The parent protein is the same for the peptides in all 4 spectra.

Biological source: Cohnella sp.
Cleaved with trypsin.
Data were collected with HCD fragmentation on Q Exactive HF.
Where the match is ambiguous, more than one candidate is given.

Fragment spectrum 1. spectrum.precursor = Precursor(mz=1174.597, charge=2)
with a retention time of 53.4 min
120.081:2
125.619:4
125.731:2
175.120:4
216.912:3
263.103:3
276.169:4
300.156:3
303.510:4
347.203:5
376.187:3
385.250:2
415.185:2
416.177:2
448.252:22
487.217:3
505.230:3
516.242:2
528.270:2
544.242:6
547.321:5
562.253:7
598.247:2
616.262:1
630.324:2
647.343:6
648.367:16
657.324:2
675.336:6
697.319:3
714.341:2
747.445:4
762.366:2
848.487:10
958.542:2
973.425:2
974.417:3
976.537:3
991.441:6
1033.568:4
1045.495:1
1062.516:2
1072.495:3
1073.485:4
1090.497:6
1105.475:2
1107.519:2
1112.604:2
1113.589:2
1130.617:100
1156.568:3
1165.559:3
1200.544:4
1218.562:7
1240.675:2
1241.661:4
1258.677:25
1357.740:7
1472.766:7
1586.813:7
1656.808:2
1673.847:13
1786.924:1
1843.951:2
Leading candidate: FDIEGLSNDVQPGQTVTVTATR (confidence 99%)
Peak assignments:
120.081 → F immonium
175.120 → y1
263.103 → b2
276.169 → y2
300.156 → internal-IEG
347.203 → y3
376.187 → b3
415.185 → internal-DIEG
416.177 → internal-SNDV
448.252 → y4
487.217 → b4-H2O
505.230 → b4
544.242 → b5-H2O
547.321 → y5
562.253 → b5
647.343 → a6
648.367 → y6
657.324 → b6-H2O
675.336 → b6
747.445 → y7
762.366 → b7
848.487 → y8
958.542 → y9-H2O
973.425 → b9-H2O
974.417 → b9-NH3
976.537 → y9
991.441 → b9
1033.568 → y10
1062.516 → a10
1072.495 → b10-H2O
1073.485 → b10-NH3
1090.497 → b10
1112.604 → y11-H2O
1113.589 → y11-NH3
1130.617 → y11
1200.544 → b11-H2O
1218.562 → b11
1240.675 → y12-H2O
1241.661 → y12-NH3
1258.677 → y12
1357.740 → y13
1472.766 → y14
1586.813 → y15
1656.808 → y16-NH3
1673.847 → y16
1786.924 → y17
1843.951 → y18

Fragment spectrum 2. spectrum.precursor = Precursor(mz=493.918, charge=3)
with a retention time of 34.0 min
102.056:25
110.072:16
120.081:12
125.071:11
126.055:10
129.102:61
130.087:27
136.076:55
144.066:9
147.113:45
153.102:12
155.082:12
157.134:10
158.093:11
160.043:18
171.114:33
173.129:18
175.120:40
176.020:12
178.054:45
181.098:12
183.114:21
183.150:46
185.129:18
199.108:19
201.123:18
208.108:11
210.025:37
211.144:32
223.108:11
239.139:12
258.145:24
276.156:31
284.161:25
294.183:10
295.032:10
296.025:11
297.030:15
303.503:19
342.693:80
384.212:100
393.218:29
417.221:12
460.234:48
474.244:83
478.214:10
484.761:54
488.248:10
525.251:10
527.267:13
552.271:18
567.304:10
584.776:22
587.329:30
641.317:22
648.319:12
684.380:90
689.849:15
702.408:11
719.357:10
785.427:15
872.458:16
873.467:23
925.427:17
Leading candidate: TPIDKGGYGLSDEK (confidence 99%)
Peak assignments:
102.056 → E immonium
129.102 → y1-H2O
130.087 → y1-NH3
136.076 → Y immonium
147.113 → y1
171.114 → a2
181.098 → b2-H2O
199.108 → b2
258.145 → y2-H2O
276.156 → y2
294.183 → b3-H2O
460.234 → y13+++
478.214 → y4
527.267 → y10++
584.776 → y11++
641.317 → y12++
648.319 → y6
689.849 → y13++
925.427 → y9

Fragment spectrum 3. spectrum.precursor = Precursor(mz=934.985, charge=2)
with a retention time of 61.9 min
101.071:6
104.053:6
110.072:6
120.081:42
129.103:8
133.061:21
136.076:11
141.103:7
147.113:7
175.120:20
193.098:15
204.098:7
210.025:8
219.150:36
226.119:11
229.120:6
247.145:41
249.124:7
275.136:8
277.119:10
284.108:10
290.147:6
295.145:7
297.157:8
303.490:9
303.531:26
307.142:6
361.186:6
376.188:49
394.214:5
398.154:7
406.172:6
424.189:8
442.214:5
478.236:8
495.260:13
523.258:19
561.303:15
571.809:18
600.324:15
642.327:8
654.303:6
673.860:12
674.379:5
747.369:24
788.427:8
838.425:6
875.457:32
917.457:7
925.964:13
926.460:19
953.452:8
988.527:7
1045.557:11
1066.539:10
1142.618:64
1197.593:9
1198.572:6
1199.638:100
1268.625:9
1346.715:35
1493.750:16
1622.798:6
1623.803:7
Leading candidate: FVEFFGPGLSNISLADR (confidence 99%)
Peak assignments:
120.081 → F immonium
175.120 → y1
219.150 → a2
229.120 → internal-VE
247.145 → b2
249.124 → internal-EF-CO
277.119 → internal-EF
290.147 → y2
295.145 → internal-FF
361.186 → y3
376.188 → b3
424.189 → internal-EFF
495.260 → a4
523.258 → b4
561.303 → y5
571.809 → y11++
600.324 → y12++
673.860 → y13++
674.379 → y6
788.427 → y7
875.457 → y8
925.964 → p-H2O++
926.460 → p-NH3++
988.527 → y9
1045.557 → y10
1142.618 → y11
1199.638 → y12
1346.715 → y13
1493.750 → y14
1622.798 → y15
1623.803 → y15 M+1

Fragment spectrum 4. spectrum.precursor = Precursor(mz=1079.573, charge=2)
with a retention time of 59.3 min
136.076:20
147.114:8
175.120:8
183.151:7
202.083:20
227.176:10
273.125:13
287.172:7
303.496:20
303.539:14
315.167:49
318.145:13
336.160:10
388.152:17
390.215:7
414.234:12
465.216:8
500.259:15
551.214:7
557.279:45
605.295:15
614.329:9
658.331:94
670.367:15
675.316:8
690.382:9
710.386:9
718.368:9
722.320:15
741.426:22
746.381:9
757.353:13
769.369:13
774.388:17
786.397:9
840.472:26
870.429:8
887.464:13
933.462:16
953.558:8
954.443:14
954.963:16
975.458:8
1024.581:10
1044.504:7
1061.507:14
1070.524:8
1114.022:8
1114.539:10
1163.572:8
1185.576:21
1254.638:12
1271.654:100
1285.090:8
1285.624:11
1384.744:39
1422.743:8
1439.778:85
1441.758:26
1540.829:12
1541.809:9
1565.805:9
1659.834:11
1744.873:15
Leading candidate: SNLVGM[Oxidation]GVLPLQFQPGNGWK (confidence 90%)
Peak assignments:
147.114 → y1
202.083 → b2
287.172 → a3
315.167 → b3
390.215 → y3
414.234 → b4
614.329 → internal-PLQFQ
658.331 → y6
675.316 → b7
710.386 → b8-CH4SO
757.353 → b8-NH3
769.369 → y7-NH3
774.388 → b8
786.397 → y7
870.429 → b9-NH3
887.464 → b9
933.462 → y8
1044.504 → y9-NH3
1061.507 → y9
1254.638 → y11-NH3
1271.654 → y11
1384.744 → y12
1540.829 → y14
1744.873 → y16

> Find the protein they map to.
Aconitate hydratase (acnA, A0ABT6TQS6, Cohnella hashimotonis).

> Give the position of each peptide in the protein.
FVEFFGPGLSNISLADR (285-301), TPIDKGGYGLSDEK (401-414), SNLVGMGVLPLQFQPGNGWK (814-833), FDIEGLSNDVQPGQTVTVTATR (843-864).

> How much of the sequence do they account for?
The covered part amounts to 73 of 904 residues (8%).